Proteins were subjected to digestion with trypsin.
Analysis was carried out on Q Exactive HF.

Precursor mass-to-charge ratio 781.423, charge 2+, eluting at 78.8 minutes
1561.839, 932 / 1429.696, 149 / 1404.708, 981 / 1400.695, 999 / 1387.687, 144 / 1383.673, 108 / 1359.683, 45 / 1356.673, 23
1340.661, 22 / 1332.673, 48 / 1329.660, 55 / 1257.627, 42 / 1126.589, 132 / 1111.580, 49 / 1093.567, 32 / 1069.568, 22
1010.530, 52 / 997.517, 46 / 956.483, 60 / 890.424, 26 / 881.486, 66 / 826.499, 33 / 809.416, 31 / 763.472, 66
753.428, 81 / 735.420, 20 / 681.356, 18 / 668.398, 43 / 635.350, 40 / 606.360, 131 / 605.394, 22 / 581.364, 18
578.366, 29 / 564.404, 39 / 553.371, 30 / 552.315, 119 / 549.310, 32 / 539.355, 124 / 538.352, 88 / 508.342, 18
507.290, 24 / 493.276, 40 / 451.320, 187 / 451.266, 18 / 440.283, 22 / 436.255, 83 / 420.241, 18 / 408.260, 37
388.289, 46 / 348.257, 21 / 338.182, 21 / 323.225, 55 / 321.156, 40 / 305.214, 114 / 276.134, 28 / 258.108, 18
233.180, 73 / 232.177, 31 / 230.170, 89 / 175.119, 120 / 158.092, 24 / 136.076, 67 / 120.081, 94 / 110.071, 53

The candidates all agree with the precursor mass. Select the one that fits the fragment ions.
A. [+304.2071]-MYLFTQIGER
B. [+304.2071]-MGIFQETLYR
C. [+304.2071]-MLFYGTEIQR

Pick B, [+304.2071]-MGIFQETLYR. b and y ion matches: 3 for A, 16 for B and 3 for C.

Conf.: almost certain
Peak identities:
175.119: y1
338.182: y2
451.266: y3
552.315: y4
681.356: y5
809.416: y6
956.483: y7
1069.568: y8
1126.589: y9
436.255: b1
493.276: b2
606.360: b3
753.428: b4
881.486: b5
1010.530: b6
1111.580: b7
158.092: y1-NH3
321.156: y2-NH3
735.420: b4-H2O
1093.567: b7-H2O
408.260: a1
578.366: a3
1561.839: p
120.081: imm(F)
136.076: imm(Y)
305.214: whole tag